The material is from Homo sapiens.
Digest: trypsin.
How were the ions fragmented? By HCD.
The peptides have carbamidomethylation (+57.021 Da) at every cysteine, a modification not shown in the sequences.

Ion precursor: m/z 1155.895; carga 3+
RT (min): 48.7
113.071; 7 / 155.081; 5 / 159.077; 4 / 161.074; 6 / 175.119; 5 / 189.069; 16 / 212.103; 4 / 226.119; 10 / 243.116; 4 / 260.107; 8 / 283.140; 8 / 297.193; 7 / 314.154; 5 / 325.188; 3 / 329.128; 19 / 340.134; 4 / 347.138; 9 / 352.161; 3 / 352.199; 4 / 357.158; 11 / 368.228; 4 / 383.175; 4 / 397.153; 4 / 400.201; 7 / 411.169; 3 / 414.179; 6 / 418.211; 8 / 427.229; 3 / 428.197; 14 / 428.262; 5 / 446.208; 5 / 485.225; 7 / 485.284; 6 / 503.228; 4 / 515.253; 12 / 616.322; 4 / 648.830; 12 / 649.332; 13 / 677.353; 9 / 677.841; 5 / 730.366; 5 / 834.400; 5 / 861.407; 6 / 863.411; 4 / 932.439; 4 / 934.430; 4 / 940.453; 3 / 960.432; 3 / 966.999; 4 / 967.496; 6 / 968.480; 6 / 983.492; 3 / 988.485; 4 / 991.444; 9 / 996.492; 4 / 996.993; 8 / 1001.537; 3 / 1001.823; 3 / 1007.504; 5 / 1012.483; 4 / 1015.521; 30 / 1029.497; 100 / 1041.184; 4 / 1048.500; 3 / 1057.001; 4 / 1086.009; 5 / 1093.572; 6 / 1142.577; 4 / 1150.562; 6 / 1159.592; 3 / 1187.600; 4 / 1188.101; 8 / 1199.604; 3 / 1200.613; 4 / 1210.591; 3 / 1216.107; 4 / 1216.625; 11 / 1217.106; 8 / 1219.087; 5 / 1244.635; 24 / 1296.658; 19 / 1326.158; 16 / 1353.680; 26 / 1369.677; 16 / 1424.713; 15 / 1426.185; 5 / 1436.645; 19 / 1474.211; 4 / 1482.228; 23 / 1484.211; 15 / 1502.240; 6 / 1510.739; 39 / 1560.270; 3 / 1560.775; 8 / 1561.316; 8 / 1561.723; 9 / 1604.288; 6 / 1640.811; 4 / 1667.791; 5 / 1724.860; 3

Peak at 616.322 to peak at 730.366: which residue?
They sit 114.044 apart, and that matches asparagine (N) (residue mass 114.043).

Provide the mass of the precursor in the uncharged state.
By the relation M = (m/z − 1.00728) × 3, M is 3464.663 Da.

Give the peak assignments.
175.12 -> y1, 428.26 -> y4, 485.28 -> y5, 616.32 -> y6, 730.37 -> y7, 861.41 -> y8, 932.44 -> y9, 1029.50 -> y10, 515.25 -> y10 2+, 1142.58 -> y11, 1199.60 -> y12, 1296.66 -> y13, 648.83 -> y13 2+, 1353.68 -> y14, 1424.71 -> y15, 967.00 -> y20 2+, 1015.52 -> y21 2+, 1093.57 -> y22 2+, 1187.60 -> y24 2+, 1216.11 -> y25 2+, 1244.64 -> y26 2+, 1326.16 -> y27 2+, 1369.68 -> y28 2+, 1482.23 -> y30 2+, 1510.74 -> y31 2+, 1560.27 -> y32 2+, 189.07 -> b2, 260.11 -> b3, 347.14 -> b4, 446.21 -> b5, 503.23 -> b6, 1436.65 -> b15, 1057.00 -> b22 2+, 1219.09 -> b26 2+, 329.13 -> b4-H2O, 428.20 -> b5-H2O, 960.43 -> b10-H2O, 1210.59 -> b26-NH3 2+, 161.07 -> a2, 418.21 -> a5, 155.08 -> int GP, 159.08 -> int AS, 212.10 -> int PN, 226.12 -> int PQ, 283.14 -> int GPQ, 325.19 -> int GPGL, 414.18 -> int PAMN, 649.33 -> y13 2+ iso1, 967.50 -> y20 2+ iso1, 1188.10 -> y24 2+ iso1, 1200.61 -> y12 iso1, 1560.78 -> y32 2+ iso1

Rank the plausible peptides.
GMASVGPQSYGGGMRPPPNSLAGPGLPAMNMGPGVR
Confidence: 0.99